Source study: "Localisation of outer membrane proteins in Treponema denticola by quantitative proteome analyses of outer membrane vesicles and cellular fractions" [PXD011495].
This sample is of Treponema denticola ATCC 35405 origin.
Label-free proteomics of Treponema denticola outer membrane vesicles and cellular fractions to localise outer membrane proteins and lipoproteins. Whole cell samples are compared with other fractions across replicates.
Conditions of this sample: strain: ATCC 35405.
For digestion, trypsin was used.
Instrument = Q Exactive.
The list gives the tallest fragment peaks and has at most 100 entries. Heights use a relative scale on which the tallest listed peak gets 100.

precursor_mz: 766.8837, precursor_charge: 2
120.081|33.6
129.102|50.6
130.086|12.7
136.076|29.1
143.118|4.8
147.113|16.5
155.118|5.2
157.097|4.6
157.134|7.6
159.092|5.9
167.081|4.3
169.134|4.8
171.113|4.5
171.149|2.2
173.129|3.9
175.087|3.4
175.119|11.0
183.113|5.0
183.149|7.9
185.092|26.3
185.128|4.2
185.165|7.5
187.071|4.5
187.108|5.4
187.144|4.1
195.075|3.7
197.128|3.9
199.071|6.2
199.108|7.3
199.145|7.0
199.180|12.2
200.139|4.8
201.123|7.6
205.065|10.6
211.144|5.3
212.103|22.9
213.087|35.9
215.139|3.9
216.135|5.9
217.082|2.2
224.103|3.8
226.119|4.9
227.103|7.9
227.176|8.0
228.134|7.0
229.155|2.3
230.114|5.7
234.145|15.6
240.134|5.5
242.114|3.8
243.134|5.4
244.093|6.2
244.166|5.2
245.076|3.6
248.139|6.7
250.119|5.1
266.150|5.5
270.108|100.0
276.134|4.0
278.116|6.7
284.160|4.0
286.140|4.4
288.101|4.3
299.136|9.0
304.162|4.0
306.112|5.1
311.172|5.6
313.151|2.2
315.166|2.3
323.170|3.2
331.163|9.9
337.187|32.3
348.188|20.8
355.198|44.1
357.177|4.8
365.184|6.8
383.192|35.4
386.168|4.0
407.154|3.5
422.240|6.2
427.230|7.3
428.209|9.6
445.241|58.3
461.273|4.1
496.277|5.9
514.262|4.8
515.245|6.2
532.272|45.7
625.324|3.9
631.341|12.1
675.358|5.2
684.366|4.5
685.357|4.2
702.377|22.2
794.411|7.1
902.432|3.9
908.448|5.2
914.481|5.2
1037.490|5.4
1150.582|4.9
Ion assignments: 129.102 = y1-H2O+, 130.086 = y1-NH3+, 136.076 = Imm-Y, 143.118 = int GL-CO, 147.113 = y1+, 171.113 = int GL, 185.092 = a2+, 187.108 = int VS, 195.075 = b2-H2O+, 199.180 = int LL-CO, 212.103 = int PN, 213.087 = b2+, 215.139 = int LE-CO, 216.135 = y2-H2O+, 227.176 = int LL, 234.145 = y2+, 242.114 = a3+, 243.134 = int LE, 244.093 = int EN, 250.119 = int NY-CO, 266.150 = int VSP-H2O, 270.108 = b3+, 278.116 = int NY, 284.160 = int VSP, 286.140 = int DGL, 299.136 = int SPN, 331.163 = y3-NH3+, 348.188 = y3+, 355.198 = a4+, 357.177 = int LEN, 365.184 = b4-H2O+, 383.192 = b4+, 386.168 = int SPNS, 407.154 = int ENY, 427.230 = y4-H2O+, 445.241 = y4+, 496.277 = b5+, 514.262 = y5-H2O+, 515.245 = y5-NH3+, 532.272 = y5+, 625.324 = b6+, 631.341 = y6+, 794.411 = y7+, 902.432 = b8+, 908.448 = y8+, 1037.490 = y9+, 1150.582 = y10+
Candidates, best first:
1. [Delta:H(2)C(2)]-ADGLLENYVSPNSK - 90%
Mods: an acetaldehyde adduct on the N-terminus
Share of listed intensity explained: 67%
Bonds covered: 12 of 13
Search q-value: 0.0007
Protein: ABC transporter, periplasmic substrate-binding protein (TDE_0386, Q73QQ7)
Protein's organism: Treponema denticola
Order taken from the database: A1-D2